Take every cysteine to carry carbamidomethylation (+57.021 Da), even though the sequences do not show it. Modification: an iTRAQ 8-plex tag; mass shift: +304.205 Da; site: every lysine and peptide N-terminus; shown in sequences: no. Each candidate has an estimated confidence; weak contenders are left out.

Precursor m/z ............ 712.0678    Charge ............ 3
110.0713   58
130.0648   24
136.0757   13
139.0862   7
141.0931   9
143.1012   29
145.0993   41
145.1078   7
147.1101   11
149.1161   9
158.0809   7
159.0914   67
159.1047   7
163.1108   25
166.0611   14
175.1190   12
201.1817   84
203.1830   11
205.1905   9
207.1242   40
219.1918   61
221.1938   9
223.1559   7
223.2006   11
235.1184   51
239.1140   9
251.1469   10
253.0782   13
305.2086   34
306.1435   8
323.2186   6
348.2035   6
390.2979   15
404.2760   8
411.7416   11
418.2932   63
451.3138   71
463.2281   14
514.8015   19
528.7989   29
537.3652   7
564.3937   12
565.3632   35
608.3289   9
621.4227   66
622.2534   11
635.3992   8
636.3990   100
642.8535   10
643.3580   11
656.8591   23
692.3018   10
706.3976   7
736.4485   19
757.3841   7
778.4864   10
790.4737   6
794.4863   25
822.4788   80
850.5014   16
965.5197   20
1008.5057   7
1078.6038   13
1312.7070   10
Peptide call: IFAWPHLDNN(deam)GIK
How sure: confident
Mods: deamidation on N10 | Monoisotopic mass: 2133.1832 Da | Error: -0.8 ppm | Intensity explained: 62% | Backbone bonds with an ion: 12 of 12 | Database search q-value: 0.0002 | Precursor neutral mass: 2133.182 Da | Stretches of unproven order: none
Assignments: 110.0713: imm. H | 159.0914: imm. W | 207.1242: PH-28 internal | 223.1559: HL-28 internal | 235.1184: PH internal | 251.1469: HL internal | 348.2035: PHL internal | 390.2979: a1 | 418.2932: b1 | 451.3138: y1 | 463.2281: PHLD internal | 528.7989: b6(2+) | 537.3652: a2 | 564.3937: y2 | 565.3632: b2 | 608.3289: y8(2+) | 621.4227: y3 | 636.3990: b3 | 642.8535: b8(2+) | 643.3580: b8(2+) 13C | 656.8591: y9(2+) | 692.3018: PHLDNN(deam) internal | 706.3976: p-17(3+) | 736.4485: y4 | 757.3841: b10(2+) | 794.4863: a4 | 822.4788: b4 | 850.5014: y5 | 965.5197: y6 | 1078.6038: y7 | 1312.7070: y9

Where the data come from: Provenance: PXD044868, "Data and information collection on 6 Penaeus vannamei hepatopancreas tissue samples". The sample was prepared from Penaeus vannamei. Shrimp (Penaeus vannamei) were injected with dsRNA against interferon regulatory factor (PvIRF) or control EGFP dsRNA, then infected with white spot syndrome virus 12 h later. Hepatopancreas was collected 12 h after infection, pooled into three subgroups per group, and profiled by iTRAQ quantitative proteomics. Recorded for this sample: material: hepatopancreas; treatment: white spot syndrome virus infection; time: 12 h post infection. For digestion, trypsin was used. The instrument was Q Exactive HF.